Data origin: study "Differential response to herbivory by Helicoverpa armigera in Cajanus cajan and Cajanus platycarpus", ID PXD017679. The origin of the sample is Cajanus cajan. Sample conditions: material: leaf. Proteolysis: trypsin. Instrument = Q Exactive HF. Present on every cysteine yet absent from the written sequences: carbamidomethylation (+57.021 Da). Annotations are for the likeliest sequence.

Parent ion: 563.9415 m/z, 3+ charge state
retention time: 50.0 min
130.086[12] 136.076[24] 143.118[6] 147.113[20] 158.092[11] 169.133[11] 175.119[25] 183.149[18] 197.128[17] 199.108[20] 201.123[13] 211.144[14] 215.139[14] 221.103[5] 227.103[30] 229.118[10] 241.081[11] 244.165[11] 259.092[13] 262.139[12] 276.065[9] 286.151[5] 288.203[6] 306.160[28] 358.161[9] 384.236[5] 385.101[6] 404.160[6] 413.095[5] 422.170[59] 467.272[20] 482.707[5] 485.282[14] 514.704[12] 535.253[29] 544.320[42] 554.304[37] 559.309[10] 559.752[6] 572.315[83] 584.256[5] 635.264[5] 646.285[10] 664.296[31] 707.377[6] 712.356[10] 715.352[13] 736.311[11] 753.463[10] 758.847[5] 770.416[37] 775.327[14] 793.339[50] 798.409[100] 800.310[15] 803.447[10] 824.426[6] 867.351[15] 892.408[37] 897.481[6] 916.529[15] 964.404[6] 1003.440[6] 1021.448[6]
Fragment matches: 147.113 = y_1, 262.139 = y_2, 422.170 = y_3, 535.253 = y_4, 664.296 = y_5, 793.339 = y_6, 892.408 = y_7, 1021.448 = y_8, 559.752 = y_9++, 384.236 = b_4, 485.282 = b_5, 572.315 = b_6, 798.409 = b_8, 897.481 = b_9, 130.086 = y_1-NH3, 404.160 = y_3-H2O, 646.285 = y_5-H2O, 775.327 = y_6-H2O, 1003.440 = y_8-H2O, 758.847 = y_14-NH3++, 467.272 = b_5-H2O, 554.304 = b_6-H2O, 544.320 = a_6, 770.416 = a_8, 197.128 = internal-LT-H2O, 199.108 = internal-PE-CO, 201.123 = internal-EV-CO, 215.139 = internal-LT, 227.103 = internal-PE, 229.118 = internal-EV, 241.081 = internal-EE-H2O, 259.092 = internal-EE, 276.065 = internal-CD, 358.161 = internal-EVE, 584.256 = internal-PEVEE
What it could be:
- RGGLTSPEVEEICDK [very high]
Modified residues: only the fixed ones; Chemical formula: C69H116N20O27S; Theoretical neutral mass: 1688.8039 Da; Precursor mass error: -0.8 ppm; Bond coverage: 11 of 14; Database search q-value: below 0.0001; Taxon: Cajanus cajan; Precursor neutral mass: 1688.803 Da